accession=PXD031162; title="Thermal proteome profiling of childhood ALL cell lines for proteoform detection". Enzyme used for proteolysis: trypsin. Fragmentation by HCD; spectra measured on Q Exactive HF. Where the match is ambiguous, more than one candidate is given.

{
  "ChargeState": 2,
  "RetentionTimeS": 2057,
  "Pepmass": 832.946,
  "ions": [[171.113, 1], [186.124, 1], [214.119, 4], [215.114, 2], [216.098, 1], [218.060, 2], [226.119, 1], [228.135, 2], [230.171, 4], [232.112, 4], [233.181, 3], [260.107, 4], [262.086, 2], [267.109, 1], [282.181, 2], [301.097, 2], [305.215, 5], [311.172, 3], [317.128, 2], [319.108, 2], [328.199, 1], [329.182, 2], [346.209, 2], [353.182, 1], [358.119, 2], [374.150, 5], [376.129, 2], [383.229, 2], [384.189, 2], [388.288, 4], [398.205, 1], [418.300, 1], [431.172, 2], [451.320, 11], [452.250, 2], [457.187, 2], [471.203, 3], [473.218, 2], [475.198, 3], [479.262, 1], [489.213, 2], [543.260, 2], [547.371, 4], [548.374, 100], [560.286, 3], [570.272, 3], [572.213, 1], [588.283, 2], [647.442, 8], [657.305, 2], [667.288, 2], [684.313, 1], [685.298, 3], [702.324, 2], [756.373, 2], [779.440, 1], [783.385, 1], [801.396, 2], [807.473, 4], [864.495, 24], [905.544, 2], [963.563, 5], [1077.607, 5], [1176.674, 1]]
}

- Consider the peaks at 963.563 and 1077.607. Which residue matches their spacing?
  It works out to 114.044, which fits asparagine (N) (residue mass 114.043).

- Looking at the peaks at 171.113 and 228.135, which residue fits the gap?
  Spacing 57.022 -> glycine (G), residue mass 57.021.

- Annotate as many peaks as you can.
  451.320 -> y1, 548.374 -> y2, 647.442 -> y3, 807.473 -> y4, 864.495 -> y5, 963.563 -> y6, 1077.607 -> y7, 1176.674 -> y8, 171.113 -> b2, 228.135 -> b3, 329.182 -> b4, 489.213 -> b5, 588.283 -> b6, 702.324 -> b7, 801.396 -> b8, 311.172 -> b4-H2O, 471.203 -> b5-H2O, 570.272 -> b6-H2O, 684.313 -> b7-H2O, 685.298 -> b7-NH3, 783.385 -> b8-H2O, 560.286 -> a6, 186.124 -> internal VN-CO, 214.119 -> internal VN, 216.098 -> internal GGT, 218.060 -> internal GC[Carbamidomethyl], 232.112 -> internal C[Carbamidomethyl]V-CO, 260.107 -> internal C[Carbamidomethyl]V, 262.086 -> internal TC[Carbamidomethyl], 301.097 -> internal GTC[Carbamidomethyl]-H2O, 317.128 -> internal VGC[Carbamidomethyl], 319.108 -> internal GTC[Carbamidomethyl], 374.150 -> internal C[Carbamidomethyl]VN, 376.129 -> internal GGTC[Carbamidomethyl], 431.172 -> internal NVGC[Carbamidomethyl], 473.218 -> internal C[Carbamidomethyl]VNV, 475.198 -> internal TC[Carbamidomethyl]VN, 305.215 -> intact tag

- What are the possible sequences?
  LGGTC[Carbamidomethyl]VNVGC[Carbamidomethyl]VPK[TMTpro] 0.99